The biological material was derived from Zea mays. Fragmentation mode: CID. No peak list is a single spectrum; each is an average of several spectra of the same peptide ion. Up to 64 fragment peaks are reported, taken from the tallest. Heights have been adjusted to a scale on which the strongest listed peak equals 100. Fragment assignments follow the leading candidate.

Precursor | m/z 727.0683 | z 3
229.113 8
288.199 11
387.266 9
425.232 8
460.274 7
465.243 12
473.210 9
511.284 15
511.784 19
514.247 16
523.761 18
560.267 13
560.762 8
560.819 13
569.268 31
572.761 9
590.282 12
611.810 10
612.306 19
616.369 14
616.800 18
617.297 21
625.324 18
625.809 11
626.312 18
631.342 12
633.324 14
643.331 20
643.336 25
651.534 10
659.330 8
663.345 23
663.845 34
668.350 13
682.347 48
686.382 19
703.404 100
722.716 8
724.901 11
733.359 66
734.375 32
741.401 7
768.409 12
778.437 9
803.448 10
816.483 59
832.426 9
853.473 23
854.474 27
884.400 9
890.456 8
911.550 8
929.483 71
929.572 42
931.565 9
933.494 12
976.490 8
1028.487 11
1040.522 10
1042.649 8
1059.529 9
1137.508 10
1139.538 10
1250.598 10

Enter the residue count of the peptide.
20 residues in total.

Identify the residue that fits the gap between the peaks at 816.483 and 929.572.
Measured gap 113.089 versus residue mass 113.084: a match to leucine or isoleucine (L/I).

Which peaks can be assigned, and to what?
703.404	y6
816.483	y7
682.347	b13++
929.572	y8
569.268	b11++
617.297	b12-H2O++ M+1
686.382	y6-NH3
616.800	b12-H2O++
616.369	y5
633.324	b6
560.267	b11-H2O++
465.243	int. EHVV
288.199	y2
625.809	b12++
803.448	b8
1250.598	b12
1137.508	b11
387.266	y3
1042.649	y9
890.456	b9
560.762	b11-H2O++ M+1
911.550	y8-H2O

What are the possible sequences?
APEHVVLGSC[Carbamidomethyl]SILISQTVLR
Chance of being right: 0.99

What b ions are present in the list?
b6, b8, b9, b11, b12 and b13.